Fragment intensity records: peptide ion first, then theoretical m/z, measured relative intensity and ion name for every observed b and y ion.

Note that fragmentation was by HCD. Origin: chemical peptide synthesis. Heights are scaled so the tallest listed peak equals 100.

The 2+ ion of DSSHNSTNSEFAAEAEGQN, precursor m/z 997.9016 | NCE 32
- Peak: 133.061 / 22 (y1)
- Peak: 261.119 / 51 (y2)
- Peak: 318.141 / 56 (y3)
- Peak: 427.157 / 31 (b4)
- Peak: 447.183 / 34 (y4)
- Peak: 518.221 / 46 (y5)
- Peak: 530.202 / 20 (b10^2+)
- Peak: 541.200 / 59 (b5)
- Peak: 603.737 / 45 (b11^2+)
- Peak: 628.232 / 41 (b6)
- Peak: 639.255 / 52 (b12^2+)
- Peak: 647.263 / 18 (y6)
- Peak: 674.774 / 26 (b13^2+)
- Peak: 718.300 / 11 (y7)
- Peak: 729.280 / 28 (b7)
- Peak: 843.323 / 48 (b8)
- Peak: 930.355 / 34 (b9)
- Peak: 1059.397 / 100 (b10)
- Peak: 1206.466 / 57 (b11)
- Peak: 1277.503 / 56 (b12)
- Peak: 1348.540 / 36 (b13)
- Peak: 1477.583 / 14 (b14)

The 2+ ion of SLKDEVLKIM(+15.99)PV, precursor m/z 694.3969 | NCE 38
- Peak: 201.123 / 7 (b2)
- Peak: 215.139 / 100 (y2)
- Peak: 362.174 / 14 (y3)
- Peak: 444.245 / 16 (b4)
- Peak: 530.291 / 1 (y9^2+)
- Peak: 573.288 / 8 (b5)
- Peak: 594.339 / 3 (y10^2+)
- Peak: 603.353 / 8 (y5)
- Peak: 672.356 / 10 (b6)
- Peak: 716.438 / 5 (y6)
- Peak: 785.440 / 11 (b7)
- Peak: 913.535 / 2 (b8)
- Peak: 944.549 / 2 (y8)
- Peak: 1026.619 / 4 (b9)
- Peak: 1059.575 / 4 (y9)
- Peak: 1173.655 / 2 (b10)

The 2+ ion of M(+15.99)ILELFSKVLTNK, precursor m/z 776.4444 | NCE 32
- Peak: 147.113 / 15 (y1)
- Peak: 261.127 / 100 (b2)
- Peak: 261.156 / 27 (y2)
- Peak: 362.203 / 35 (y3)
- Peak: 374.211 / 84 (b3)
- Peak: 475.287 / 31 (y4)
- Peak: 503.253 / 46 (b4)
- Peak: 525.321 / 5 (y9^2+)
- Peak: 574.356 / 22 (y5)
- Peak: 589.843 / 3 (y10^2+)
- Peak: 616.337 / 15 (b5)
- Peak: 646.385 / 44 (y11^2+)
- Peak: 702.451 / 15 (y6)
- Peak: 702.927 / 6 (y12^2+)
- Peak: 763.406 / 7 (b6)
- Peak: 789.483 / 58 (y7)
- Peak: 850.438 / 5 (b7)
- Peak: 936.551 / 86 (y8)
- Peak: 978.533 / 6 (b8)
- Peak: 1049.635 / 58 (y9)
- Peak: 1077.601 / 14 (b9)
- Peak: 1178.678 / 71 (y10)
- Peak: 1190.685 / 9 (b10)
- Peak: 1291.762 / 67 (y11)
- Peak: 1404.846 / 3 (y12)

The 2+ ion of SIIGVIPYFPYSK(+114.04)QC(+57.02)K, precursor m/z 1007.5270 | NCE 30
- Peak: 201.123 / 10 (b2)
- Peak: 314.207 / 5 (b3)
- Peak: 371.229 / 32 (b4)
- Peak: 435.202 / 4 (y3)
- Peak: 470.297 / 34 (b5)
- Peak: 583.381 / 4 (b6)
- Peak: 586.282 / 3 (y8^2+)
- Peak: 677.340 / 5 (y4)
- Peak: 716.340 / 20 (y10^2+)
- Peak: 764.372 / 10 (y5)
- Peak: 772.882 / 9 (y11^2+)
- Peak: 1024.488 / 56 (y7)
- Peak: 1171.556 / 18 (y8)
- Peak: 1334.620 / 5 (y9)
- Peak: 1431.673 / 100 (y10)
- Peak: 1544.757 / 13 (y11)

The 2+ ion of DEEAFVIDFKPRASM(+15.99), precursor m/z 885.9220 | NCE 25
- Peak: 166.053 / 12 (y1)
- Peak: 245.077 / 25 (b2)
- Peak: 374.119 / 38 (b3)
- Peak: 445.157 / 75 (b4)
- Peak: 577.276 / 88 (y5)
- Peak: 590.313 / 25 (y10^2+)
- Peak: 592.225 / 75 (b5)
- Peak: 663.847 / 25 (y11^2+)
- Peak: 691.293 / 75 (b6)
- Peak: 699.366 / 25 (y12^2+)
- Peak: 705.371 / 25 (y6)
- Peak: 763.887 / 25 (y13^2+)
- Peak: 804.377 / 25 (b7)
- Peak: 852.440 / 62 (y7)
- Peak: 967.467 / 75 (y8)
- Peak: 1080.551 / 100 (y9)
- Peak: 1179.619 / 38 (y10)
- Peak: 1326.688 / 12 (y11)

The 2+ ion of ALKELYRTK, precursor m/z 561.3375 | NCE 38
- Peak: 147.113 / 16 (y1)
- Peak: 185.128 / 7 (b2)
- Peak: 248.160 / 7 (y2)
- Peak: 404.262 / 4 (y3)
- Peak: 442.266 / 8 (b4)
- Peak: 469.277 / 14 (y7^2+)
- Peak: 567.325 / 22 (y4)
- Peak: 680.409 / 50 (y5)
- Peak: 809.452 / 100 (y6)
- Peak: 937.547 / 44 (y7)

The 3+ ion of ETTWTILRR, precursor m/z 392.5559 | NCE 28
- Peak: 175.119 / 8 (y1)
- Peak: 222.656 / 2 (y3^2+)
- Peak: 279.198 / 10 (y4^2+)
- Peak: 329.722 / 87 (y5^2+)
- Peak: 422.761 / 100 (y6^2+)
- Peak: 444.304 / 3 (y3)
- Peak: 473.285 / 81 (y7^2+)
- Peak: 523.809 / 14 (y8^2+)
- Peak: 557.388 / 2 (y4)
- Peak: 658.436 / 4 (y5)

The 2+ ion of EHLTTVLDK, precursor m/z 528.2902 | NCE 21
- Peak: 147.113 / 9 (y1)
- Peak: 262.140 / 9 (y2)
- Peak: 267.109 / 73 (b2)
- Peak: 380.193 / 27 (b3)
- Peak: 463.769 / 36 (y8^2+)
- Peak: 575.340 / 18 (y5)
- Peak: 676.388 / 55 (y6)
- Peak: 789.472 / 100 (y7)

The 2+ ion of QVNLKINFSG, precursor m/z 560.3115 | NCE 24
- Peak: 163.071 / 52 (y2)
- Peak: 228.134 / 34 (b2)
- Peak: 310.140 / 13 (y3)
- Peak: 342.177 / 8 (b3)
- Peak: 424.183 / 6 (y4)
- Peak: 455.261 / 8 (b4)
- Peak: 479.279 / 6 (b8^2+)
- Peak: 522.795 / 12 (b9^2+)
- Peak: 665.362 / 35 (y6)
- Peak: 778.446 / 12 (y7)
- Peak: 810.483 / 9 (b7)
- Peak: 892.489 / 100 (y8)
- Peak: 957.552 / 11 (b8)
- Peak: 991.557 / 8 (y9)

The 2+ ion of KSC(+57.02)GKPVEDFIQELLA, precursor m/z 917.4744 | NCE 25
- Peak: 203.139 / 3 (y2)
- Peak: 445.266 / 2 (y4)
- Peak: 561.281 / 12 (b5)
- Peak: 573.324 / 3 (y5)
- Peak: 631.316 / 2 (b11^2+)
- Peak: 695.345 / 8 (b12^2+)
- Peak: 757.403 / 4 (b7)
- Peak: 759.867 / 44 (b13^2+)
- Peak: 816.409 / 97 (b14^2+)
- Peak: 872.951 / 100 (b15^2+)
- Peak: 886.445 / 3 (b8)
- Peak: 1001.472 / 4 (b9)
- Peak: 1148.541 / 2 (b10)
- Peak: 1261.625 / 5 (b11)
- Peak: 1273.667 / 2 (y11)
- Peak: 1389.683 / 1 (b12)

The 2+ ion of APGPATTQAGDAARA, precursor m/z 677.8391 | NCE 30
- Peak: 169.097 / 15 (b2)
- Peak: 226.119 / 8 (b3)
- Peak: 317.193 / 2 (y3)
- Peak: 323.171 / 9 (b4)
- Peak: 388.230 / 17 (y4)
- Peak: 394.208 / 6 (b5)
- Peak: 495.256 / 3 (b6)
- Peak: 503.257 / 2 (y5)
- Peak: 560.279 / 16 (y6)
- Peak: 565.283 / 33 (y12^2+)
- Peak: 593.794 / 30 (y13^2+)
- Peak: 596.304 / 2 (b7)
- Peak: 631.316 / 18 (y7)
- Peak: 633.315 / 8 (b14^2+)
- Peak: 642.321 / 100 (y14^2+)
- Peak: 724.362 / 3 (b8)
- Peak: 759.374 / 15 (y8)
- Peak: 795.400 / 2 (b9)
- Peak: 860.422 / 24 (y9)
- Peak: 961.470 / 23 (y10)
- Peak: 967.448 / 6 (b11)
- Peak: 1032.507 / 8 (y11)
- Peak: 1038.485 / 2 (b12)
- Peak: 1129.560 / 7 (y12)
- Peak: 1186.581 / 30 (y13)

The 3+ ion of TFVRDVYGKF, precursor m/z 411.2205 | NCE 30
- Peak: 166.086 / 30 (y1)
- Peak: 176.105 / 15 (y3^2+)
- Peak: 249.123 / 20 (b2)
- Peak: 294.181 / 21 (y2)
- Peak: 310.164 / 6 (b5^2+)
- Peak: 351.203 / 28 (y3)
- Peak: 442.735 / 10 (y7^2+)
- Peak: 492.269 / 100 (y8^2+)
- Peak: 514.266 / 14 (y4)
- Peak: 565.803 / 36 (y9^2+)
- Peak: 619.320 / 17 (b5)
- Peak: 718.388 / 9 (b6)
- Peak: 728.361 / 4 (y6)
- Peak: 884.462 / 2 (y7)
- Peak: 938.473 / 3 (b8)